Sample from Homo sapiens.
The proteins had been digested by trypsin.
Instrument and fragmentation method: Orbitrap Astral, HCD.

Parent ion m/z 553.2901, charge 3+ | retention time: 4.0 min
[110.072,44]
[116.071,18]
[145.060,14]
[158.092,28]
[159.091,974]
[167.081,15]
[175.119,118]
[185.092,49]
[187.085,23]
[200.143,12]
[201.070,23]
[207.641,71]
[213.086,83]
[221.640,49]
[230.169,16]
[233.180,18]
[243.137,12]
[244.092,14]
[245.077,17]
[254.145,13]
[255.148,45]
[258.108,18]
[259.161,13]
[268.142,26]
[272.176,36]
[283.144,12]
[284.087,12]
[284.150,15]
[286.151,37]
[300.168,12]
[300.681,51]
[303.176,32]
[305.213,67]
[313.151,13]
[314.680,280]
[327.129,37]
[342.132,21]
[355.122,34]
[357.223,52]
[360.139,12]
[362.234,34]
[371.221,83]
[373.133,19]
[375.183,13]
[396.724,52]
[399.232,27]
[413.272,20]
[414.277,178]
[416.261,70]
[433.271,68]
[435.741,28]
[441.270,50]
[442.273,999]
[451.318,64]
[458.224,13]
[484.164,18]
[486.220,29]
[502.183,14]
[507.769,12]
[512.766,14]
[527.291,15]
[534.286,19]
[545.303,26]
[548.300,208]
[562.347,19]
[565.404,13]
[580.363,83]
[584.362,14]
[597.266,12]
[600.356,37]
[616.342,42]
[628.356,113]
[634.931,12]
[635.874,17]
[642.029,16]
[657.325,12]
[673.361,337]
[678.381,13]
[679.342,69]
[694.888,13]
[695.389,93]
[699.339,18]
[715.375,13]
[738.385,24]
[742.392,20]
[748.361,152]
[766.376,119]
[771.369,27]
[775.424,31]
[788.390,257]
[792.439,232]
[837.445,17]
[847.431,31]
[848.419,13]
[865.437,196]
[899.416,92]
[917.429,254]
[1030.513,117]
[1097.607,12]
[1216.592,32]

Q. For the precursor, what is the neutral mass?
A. Take the m/z, subtract 1.00728, multiply what remains by 3, and you get 1656.848 Da.

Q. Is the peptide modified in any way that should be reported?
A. Yes, namely a TMTpro tag on the N-terminus and deamidation on N5.

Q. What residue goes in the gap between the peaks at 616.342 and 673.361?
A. Subtraction gives 57.019, which matches the residue mass of glycine (G) (57.021).

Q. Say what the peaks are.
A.
* 175.119 = y1
* 303.176 = y2
* 416.261 = y3
* 545.303 = y4
* 616.342 = y5
* 673.361 = y6
* 788.390 = y7
* 917.429 = y8
* 1030.513 = y9
* 1216.592 = y10
* 442.273 = b1
* 221.640 = b1²⁺
* 628.356 = b2
* 314.680 = b2²⁺
* 371.221 = b3²⁺
* 435.741 = b4²⁺
* 158.092 = y1-NH3
* 286.151 = y2-NH3
* 399.232 = y3-NH3
* 527.291 = y4-H2O
* 771.369 = y7-NH3
* 899.416 = y8-H2O
* 512.766 = b6-H2O²⁺
* 414.277 = a1
* 600.356 = a2
* 244.092 = internal-N(deam)GA
* 245.077 = internal-EN(deam)
* 258.108 = internal-GAE
* 272.176 = internal-WL-CO
* 300.168 = internal-WL
* 373.133 = internal-EN(deam)GA
* 110.072 = immonium H
* 159.091 = immonium W
* 305.213 = intact tag

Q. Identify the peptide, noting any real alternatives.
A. (tmtpro)-HWLEN(deam)GAEIQR, 0.99